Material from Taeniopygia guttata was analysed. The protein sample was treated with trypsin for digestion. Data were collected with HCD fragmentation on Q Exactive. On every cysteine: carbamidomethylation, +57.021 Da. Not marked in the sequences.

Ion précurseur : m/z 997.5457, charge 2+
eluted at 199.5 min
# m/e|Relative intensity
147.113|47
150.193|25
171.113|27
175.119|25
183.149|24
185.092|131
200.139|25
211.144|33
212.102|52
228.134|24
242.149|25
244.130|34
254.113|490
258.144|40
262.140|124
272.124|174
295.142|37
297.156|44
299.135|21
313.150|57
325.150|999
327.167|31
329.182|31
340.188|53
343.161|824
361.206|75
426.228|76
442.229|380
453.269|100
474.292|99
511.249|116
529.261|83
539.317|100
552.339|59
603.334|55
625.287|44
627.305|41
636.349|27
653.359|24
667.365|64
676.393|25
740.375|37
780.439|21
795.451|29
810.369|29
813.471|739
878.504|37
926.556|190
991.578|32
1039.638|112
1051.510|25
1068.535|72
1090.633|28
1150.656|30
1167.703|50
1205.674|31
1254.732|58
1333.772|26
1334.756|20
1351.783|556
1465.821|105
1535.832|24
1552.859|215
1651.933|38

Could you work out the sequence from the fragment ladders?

Precursor at m/z 997.5457 and 2+, hence neutral mass 1993.077 Da.

Take water plus a proton (19.018) as the start and read the y series from the C-terminus:
y1 147.113: +128.095 = K
y2 262.140: +115.027 = D
y3 361.206: +99.066 = V
y4 474.292: +113.086 = L/I
y5 603.334: +129.042 = E
y7 813.471: +210.137 = a gap that may be L/I + P (this step gives no order)
y8 926.556: +113.085 = L/I
y9 1039.638: +113.082 = L/I
y10 1167.703: +128.065 = Q
y11 1254.732: +87.029 = S
y12 1351.783: +97.051 = P
y13 1465.821: +114.038 = N
y14 1552.859: +87.038 = S
y15 1651.933: +99.074 = V
Gap between the last y ion and the whole peptide (MH+): 342.15 = an unassigned stretch

For the b series, read from the N-terminus and start from a proton (1.007):
b2 185.092: +184.085 = a gap that may be P + S (this step gives no order)
b3 272.124: +87.032 = S
b4 343.161: +71.037 = A
b5 442.229: +99.068 = V
b6 529.261: +87.032 = S
b 1068.535: +539.274 = an unassigned stretch

These steps get as far as [184.085 Da]SAVSNPSQLL[210.137 Da]ELVDK, leaving the gaps open. L is written for L/I.

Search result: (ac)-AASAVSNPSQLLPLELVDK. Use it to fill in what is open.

The gap of 184.085 is (ac)-AA, calculated 184.085.
The gap of 210.137 is PL, calculated 210.137.
Calculated mass 1993.073 Da; observed 1993.077 Da.

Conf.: 99%
Peak labels: 147.113 = y1, 262.140 = y2, 361.206 = y3, 474.292 = y4, 603.334 = y5, 813.471 = y7, 926.556 = y8, 1039.638 = y9, 1167.703 = y10, 1254.732 = y11, 1351.783 = y12, 676.393 = y12^2, 1465.821 = y13, 1552.859 = y14, 1651.933 = y15, 185.092 = b2, 272.124 = b3, 343.161 = b4, 442.229 = b5, 529.261 = b6, 1068.535 = b11, 1333.772 = y12-H2O, 1334.756 = y12-NH3, 1535.832 = y14-NH3, 254.113 = b3-H2O, 325.150 = b4-H2O, 511.249 = b6-H2O, 810.369 = b9-NH3, 1051.510 = b11-NH3, 244.130 = a3, 171.113 = int AV, 183.149 = int LP-CO, 211.144 = int LP, 212.102 = int NP, 242.149 = int QL, 258.144 = int SAV, 295.142 = int PSQ-H2O, 299.135 = int SNP, 313.150 = int PSQ, 329.182 = int SQL, 340.188 = int PLE, 453.269 = int LPLE, 539.317 = int PSQLL, 552.339 = int PLELV, 667.365 = int PLELVD